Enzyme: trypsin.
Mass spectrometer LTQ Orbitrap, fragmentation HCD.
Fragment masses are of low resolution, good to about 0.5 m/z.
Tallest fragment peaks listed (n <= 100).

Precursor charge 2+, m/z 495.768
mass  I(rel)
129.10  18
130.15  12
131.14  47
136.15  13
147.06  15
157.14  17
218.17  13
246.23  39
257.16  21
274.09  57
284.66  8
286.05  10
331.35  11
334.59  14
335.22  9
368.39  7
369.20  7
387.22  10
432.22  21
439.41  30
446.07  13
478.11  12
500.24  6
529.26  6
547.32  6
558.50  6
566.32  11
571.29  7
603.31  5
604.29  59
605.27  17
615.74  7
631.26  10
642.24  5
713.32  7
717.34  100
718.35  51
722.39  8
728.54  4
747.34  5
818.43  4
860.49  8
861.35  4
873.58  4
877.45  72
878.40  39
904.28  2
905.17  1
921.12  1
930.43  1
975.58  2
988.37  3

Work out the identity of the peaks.
- y1-H2O, 129.10
- y1, 147.06
- y2, 218.17
- a2, 246.23
- b2, 274.09
- y3, 331.35
- b3-H2O, 369.20
- b3, 387.22
- y4, 432.22
- y8++, 439.41
- y5-H2O, 529.26
- y5, 547.32
- y6, 604.29
- y6 13C, 605.27
- b6-H2O, 642.24
- y7, 717.34
- y7 13C, 718.35
- y8-NH3, 860.49
- y8-NH3 13C, 861.35
- y8, 877.45
- y8 13C, 878.40

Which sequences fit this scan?
IC[+57.0215]LGDTLAK
How sure: very strong

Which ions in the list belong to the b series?
b2 and b3.

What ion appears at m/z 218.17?
m/z 218.17 is assigned as y2, that is, the last 2 residues (AK), charge 1+.